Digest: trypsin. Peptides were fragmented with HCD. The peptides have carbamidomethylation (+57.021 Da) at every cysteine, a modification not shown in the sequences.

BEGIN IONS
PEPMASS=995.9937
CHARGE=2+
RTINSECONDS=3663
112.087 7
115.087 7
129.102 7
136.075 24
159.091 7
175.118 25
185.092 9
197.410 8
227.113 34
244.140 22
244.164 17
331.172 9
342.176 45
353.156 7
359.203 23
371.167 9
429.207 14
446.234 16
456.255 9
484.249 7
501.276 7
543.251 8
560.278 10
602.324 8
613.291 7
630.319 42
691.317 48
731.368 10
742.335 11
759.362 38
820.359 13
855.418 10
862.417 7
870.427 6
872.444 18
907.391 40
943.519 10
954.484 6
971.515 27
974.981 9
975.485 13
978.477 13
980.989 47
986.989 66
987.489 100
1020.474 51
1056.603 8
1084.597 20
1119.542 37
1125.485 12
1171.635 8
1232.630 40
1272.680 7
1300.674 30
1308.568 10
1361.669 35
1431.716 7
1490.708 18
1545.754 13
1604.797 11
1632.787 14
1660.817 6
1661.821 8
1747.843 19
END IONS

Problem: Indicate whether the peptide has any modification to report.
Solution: No modification to report.

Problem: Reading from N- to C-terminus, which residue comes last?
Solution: R, that is, arginine.

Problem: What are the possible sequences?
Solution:
#1 SRSGLEELVLSEMNSPSR | secure, 99%

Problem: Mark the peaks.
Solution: imm. R-NH3 at 112.087, y1+ at 175.118, internal SP at 185.092, b2-NH3+ at 227.113, b2+ at 244.140, b3+ at 331.172, y3-NH3+ at 342.176, y3+ at 359.203, b4-NH3+ at 371.167, y4-NH3+ at 429.207, y4+ at 446.234, b5-NH3+ at 484.249, b5+ at 501.276, y5-NH3+ at 543.251, y5+ at 560.278, a6+ at 602.324, b6-NH3+ at 613.291, b6+ at 630.319, y6+ at 691.317, a7+ at 731.368, b7-NH3+ at 742.335, b7+ at 759.362, y7+ at 820.359, b8-NH3+ at 855.418, b8+ at 872.444, y8+ at 907.391, a9+ at 943.519, b9-NH3+ at 954.484, b9+ at 971.515, precursor-H2O++ at 986.989, precursor-NH3++ at 987.489, y9+ at 1020.474, a10+ at 1056.603, b10+ at 1084.597, y10+ at 1119.542, b11+ at 1171.635, y11+ at 1232.630, a12+ at 1272.680, b12+ at 1300.674, y12+ at 1361.669, b13+ at 1431.716, y13+ at 1490.708, b14+ at 1545.754, a15+ at 1604.797, b15+ at 1632.787, y15+ at 1660.817, y15+ M+1 at 1661.821, y16+ at 1747.843